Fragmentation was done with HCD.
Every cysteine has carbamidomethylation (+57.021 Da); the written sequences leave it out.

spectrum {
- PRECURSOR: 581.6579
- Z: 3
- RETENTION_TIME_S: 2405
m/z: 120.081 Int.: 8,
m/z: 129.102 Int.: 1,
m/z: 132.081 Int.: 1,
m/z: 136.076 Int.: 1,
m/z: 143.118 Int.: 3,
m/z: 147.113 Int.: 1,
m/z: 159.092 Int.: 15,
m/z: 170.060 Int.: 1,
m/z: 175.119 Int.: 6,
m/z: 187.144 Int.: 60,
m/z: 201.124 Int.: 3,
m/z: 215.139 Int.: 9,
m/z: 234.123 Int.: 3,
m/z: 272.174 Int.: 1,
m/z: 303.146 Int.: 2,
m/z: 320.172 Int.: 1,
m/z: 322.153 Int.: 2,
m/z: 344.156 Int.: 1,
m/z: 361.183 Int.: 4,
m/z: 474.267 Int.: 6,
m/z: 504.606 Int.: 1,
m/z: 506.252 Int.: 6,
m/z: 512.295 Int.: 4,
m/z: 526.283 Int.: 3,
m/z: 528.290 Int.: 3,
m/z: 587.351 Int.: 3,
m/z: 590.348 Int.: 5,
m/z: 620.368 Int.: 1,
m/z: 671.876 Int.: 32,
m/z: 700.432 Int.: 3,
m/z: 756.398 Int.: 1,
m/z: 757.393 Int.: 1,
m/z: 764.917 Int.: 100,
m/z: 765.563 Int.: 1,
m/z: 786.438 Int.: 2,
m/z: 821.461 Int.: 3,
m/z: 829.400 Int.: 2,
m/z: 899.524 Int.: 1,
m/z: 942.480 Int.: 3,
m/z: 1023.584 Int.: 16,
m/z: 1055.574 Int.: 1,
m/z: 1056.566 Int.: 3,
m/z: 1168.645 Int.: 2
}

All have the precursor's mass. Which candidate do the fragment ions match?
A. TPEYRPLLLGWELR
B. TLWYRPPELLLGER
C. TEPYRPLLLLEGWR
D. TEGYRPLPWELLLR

B
Tally of matched b and y ions: 2 for A, 12 for B, 2 for C and 2 for D.

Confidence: very high, 99%
Fragment matches:
ion	m/z
y1	175.12
y3	361.18
y4	474.27
y5	587.35
y6	700.43
y9	1023.58
y9++	512.30
y10++	590.35
y11++	671.88
y12++	764.92
y13++	821.46
b2	215.14
y3-NH3	344.16
y12-NH3++	756.40
a2	187.14
internal-YR	320.17
internal-WYR	506.25
imm Y	136.08
imm W	159.09